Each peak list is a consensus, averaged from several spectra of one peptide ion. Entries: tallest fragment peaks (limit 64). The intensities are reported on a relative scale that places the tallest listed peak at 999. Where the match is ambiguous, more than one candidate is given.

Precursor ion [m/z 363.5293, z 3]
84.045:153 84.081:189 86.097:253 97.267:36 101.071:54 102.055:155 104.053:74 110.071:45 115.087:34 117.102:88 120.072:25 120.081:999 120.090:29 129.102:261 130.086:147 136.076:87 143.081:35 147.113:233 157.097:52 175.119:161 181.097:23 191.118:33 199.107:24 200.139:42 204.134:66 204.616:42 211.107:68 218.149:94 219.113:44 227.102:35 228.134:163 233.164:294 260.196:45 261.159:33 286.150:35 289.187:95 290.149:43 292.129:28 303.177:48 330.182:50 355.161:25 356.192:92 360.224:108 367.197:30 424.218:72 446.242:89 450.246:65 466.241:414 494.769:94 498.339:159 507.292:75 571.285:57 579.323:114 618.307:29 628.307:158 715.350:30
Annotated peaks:
ion	m/z
imm E-H2O	84.045
imm K-NH3	84.081
imm Q	101.071
imm E	102.055
imm F	120.081
y1-H2O	129.102
y1-NH3	130.086
y1	147.113
a2	200.139
b2-NH3	211.107
y2	218.149
b2	228.134
y3	289.187
int FAA	290.149
int QPE	355.161
b3	356.192
y4	360.224
y7++	367.197
y5	507.292
Candidate sequences:
  VQQPEFAAAK (confidence 0.99)
Formula: C49H77N13O15
Share of listed intensity explained: 50%
Backbone bonds with an ion: 7 of 9
Protein match: Isocitrate lyase (aceA, P0A9G6)
Location: 382-391

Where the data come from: Sampled organism(s): Escherichia coli. The experiment used HCD for fragmentation.